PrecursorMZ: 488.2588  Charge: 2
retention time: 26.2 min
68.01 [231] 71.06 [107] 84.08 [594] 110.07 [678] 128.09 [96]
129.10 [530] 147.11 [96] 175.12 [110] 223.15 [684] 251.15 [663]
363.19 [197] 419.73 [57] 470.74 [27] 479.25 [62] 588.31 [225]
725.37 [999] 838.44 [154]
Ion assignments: 175.12 y1 +R, 588.31 y5, 725.37 y6 +H, 363.19 y6 2+, 838.44 y7 +L, 419.73 y7 2+, 251.15 b2 +HL, 223.15 a2, 479.25 precursor-H2O 2+, 110.07 H immonium
Candidate: HLHEQGVR (probable)
Share of listed intensity explained: 69%
Bonds covered: 4 of 7

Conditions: Source species: Pseudomonas putida KT2440. Experimental condition: strain: PaW85 (KT2440 isogenic); material: whole cells; genotype: truA deletion; medium: M9 glucose + casamino acids; time: mid-log phase. Protease used: trypsin. MS/MS acquired on LTQ Orbitrap XL.